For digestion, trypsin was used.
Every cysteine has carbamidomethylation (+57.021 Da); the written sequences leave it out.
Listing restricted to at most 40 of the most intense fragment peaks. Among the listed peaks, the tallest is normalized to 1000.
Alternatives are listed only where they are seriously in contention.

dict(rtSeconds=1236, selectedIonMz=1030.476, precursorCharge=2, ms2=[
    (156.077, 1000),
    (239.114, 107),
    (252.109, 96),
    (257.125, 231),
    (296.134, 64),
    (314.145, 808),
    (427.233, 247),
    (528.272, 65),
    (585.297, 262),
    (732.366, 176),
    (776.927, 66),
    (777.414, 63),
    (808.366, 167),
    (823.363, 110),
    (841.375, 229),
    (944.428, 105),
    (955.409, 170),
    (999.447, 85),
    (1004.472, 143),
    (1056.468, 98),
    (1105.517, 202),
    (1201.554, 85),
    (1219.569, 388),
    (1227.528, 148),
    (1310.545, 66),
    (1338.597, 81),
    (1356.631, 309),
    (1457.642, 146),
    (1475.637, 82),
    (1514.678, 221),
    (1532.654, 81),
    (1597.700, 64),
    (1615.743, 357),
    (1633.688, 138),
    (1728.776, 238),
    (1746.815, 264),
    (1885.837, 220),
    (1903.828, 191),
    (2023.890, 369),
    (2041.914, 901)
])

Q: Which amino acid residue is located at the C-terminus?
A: H, that is, histidine.

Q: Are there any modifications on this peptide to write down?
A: Modifications to report: none.

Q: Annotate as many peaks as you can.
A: 156.077 y1 +H, 257.125 y2 +T, 314.145 y3 +G, 427.233 y4 +I, 528.272 y5 +T, 585.297 y6 +G, 732.366 y7 +F, 1004.472 y10 +GNT, 1105.517 y11 +T, 1219.569 y12 +N, 1356.631 y13 +H, 1514.678 y15 +GT, 1615.743 y16 +T, 808.366 y16^2, 944.428 y19^2 +GNT, 841.375 b9, 955.409 b10 +N, 1056.468 b11 +T, 1227.528 b13 +GN, 1475.637 b15 +TF, 1532.654 b16 +G, 1633.688 b17 +T, 1746.815 b18 +I, 239.114 y2-18, 296.134 y3-18, 1201.554 y12-18, 1338.597 y13-18, 823.363 b9-18, 1457.642 b15-18, 1728.776 b18-18, 252.109 int(HN)

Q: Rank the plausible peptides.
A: TAGNTTGTHNTGNTFGTIGTH
Confidence: 0.99

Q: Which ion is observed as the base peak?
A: m/z 156.077 = y1; the last residue (H), charge 1+.